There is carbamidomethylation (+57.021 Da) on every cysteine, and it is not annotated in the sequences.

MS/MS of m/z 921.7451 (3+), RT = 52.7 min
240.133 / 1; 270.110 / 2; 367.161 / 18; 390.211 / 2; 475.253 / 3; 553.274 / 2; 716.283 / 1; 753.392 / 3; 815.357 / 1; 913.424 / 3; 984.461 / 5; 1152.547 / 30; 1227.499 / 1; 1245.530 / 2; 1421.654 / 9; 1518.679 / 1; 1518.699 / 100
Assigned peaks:
  390.211 y_3 +QSR
  553.274 y_4 +Y
  753.392 y_6 +SL
  913.424 y_7 +C
  984.461 y_8 +A
  1152.547 y_10 +PA
  1421.654 y_13 +PGD
  1518.699 y_14 +P
  716.283 b_8
  815.357 b_9 +V
  1245.530 b_13
  240.133 internal-PAA
  270.110 internal-PGD
  367.161 internal-PPGD
Rank 1: GQGAGGCQVNSTQPPGDPAACSLYQSR
Est. probability: 90%
Modifications: only the fixed ones
Elemental formula: C111H175N37O42S2
Monoisotopic mass: 2762.2137 Da
Bonds covered: 10 of 26
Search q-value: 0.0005
From protein: AT15479p (NEST:bs01d10, Q8MZB8)
Position in protein: 51-77
Protein's organism: Drosophila melanogaster
Observed mass: 2762.213 Da
Order taken from the database: G1-Q8, N10-Q13, P15-D17, P18-A19, S22-L23, Q25-R27

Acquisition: Origin (species): Drosophila melanogaster. Recorded for this sample: strain: w1118; material: sperm from seminal vesicles; time: 7 days old; medium: cornmeal medium. The protease used was trypsin. Measured on Q Exactive.